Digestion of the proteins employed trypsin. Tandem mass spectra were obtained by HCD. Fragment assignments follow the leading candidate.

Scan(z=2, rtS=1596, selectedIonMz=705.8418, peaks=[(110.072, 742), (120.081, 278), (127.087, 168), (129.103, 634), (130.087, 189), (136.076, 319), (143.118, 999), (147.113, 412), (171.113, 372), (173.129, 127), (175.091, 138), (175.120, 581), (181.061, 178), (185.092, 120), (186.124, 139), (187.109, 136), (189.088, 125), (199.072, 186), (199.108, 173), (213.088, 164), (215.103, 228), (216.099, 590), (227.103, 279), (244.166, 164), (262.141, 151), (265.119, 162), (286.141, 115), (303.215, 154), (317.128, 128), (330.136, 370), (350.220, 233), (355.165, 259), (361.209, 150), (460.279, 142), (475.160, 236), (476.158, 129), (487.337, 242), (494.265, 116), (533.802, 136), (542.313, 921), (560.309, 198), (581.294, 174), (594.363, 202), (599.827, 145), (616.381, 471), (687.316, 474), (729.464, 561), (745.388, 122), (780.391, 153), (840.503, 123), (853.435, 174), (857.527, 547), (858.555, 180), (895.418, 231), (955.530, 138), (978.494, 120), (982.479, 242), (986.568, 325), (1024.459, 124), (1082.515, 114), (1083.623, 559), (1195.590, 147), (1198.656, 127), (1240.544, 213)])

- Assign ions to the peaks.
  y1-H2O+: 129.103
b2+: 216.099
y1+: 147.113
immonium Y: 136.076
y8+: 982.479
y1-NH3+: 130.087
b2-NH3+: 199.072
y7+: 853.435
y2+: 262.141
y3+: 361.209
y10+: 1195.590
y4+: 460.279

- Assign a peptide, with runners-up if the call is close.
  SQNVETYEVVDK
Posterior probability: 99%
Probably co-isolated: AVDTEDAQSFAEK [z=2] - b2+ 171.113, b3+ 286.141, y4+ 494.265, y5+ 581.294, y7+ 780.391, y8+ 895.418, y9+ 1024.459, y11+ 1240.544